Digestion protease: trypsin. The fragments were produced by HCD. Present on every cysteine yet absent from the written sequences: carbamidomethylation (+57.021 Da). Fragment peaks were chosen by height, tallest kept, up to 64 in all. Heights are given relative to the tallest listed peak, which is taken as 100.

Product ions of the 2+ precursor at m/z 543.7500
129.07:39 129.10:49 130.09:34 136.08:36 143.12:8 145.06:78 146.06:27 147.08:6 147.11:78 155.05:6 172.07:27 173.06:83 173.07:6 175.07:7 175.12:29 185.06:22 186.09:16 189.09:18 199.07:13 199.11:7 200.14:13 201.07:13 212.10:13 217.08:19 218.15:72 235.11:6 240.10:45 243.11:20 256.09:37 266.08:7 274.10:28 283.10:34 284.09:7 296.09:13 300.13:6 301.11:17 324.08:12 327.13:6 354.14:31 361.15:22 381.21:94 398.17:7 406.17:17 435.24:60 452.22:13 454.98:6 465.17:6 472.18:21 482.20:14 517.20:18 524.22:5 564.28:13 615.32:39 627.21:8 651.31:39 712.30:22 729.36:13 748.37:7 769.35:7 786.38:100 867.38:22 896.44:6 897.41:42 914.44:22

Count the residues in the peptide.
The peptide has 9 residues.

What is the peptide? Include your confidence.
[Carbamyl]-EQGNAYYAK [highly likely]

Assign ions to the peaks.
147.11,y1
218.15,y2
381.21,y3
615.32,y5
729.36,y6
786.38,y7
914.44,y8
173.06,b1
301.11,b2
472.18,b4
129.10,y1-18
130.09,y1-17
200.14,y2-18
769.35,y7-17
897.41,y8-17
283.10,b2-18
284.09,b2-17
145.06,a1
172.07,GN internal
186.09,QG internal
235.11,AY internal
243.11,GNA internal
300.13,QGN internal
327.13,YY internal
398.17,AYY internal
406.17,GNAY internal
136.08,imm(Y)

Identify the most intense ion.
You are looking at y7 at m/z 786.38, which corresponds to the last 7 residues (GNAYYAK), charge 1+.

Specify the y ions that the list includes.
y1, y2, y3, y5, y6, y7 and y8.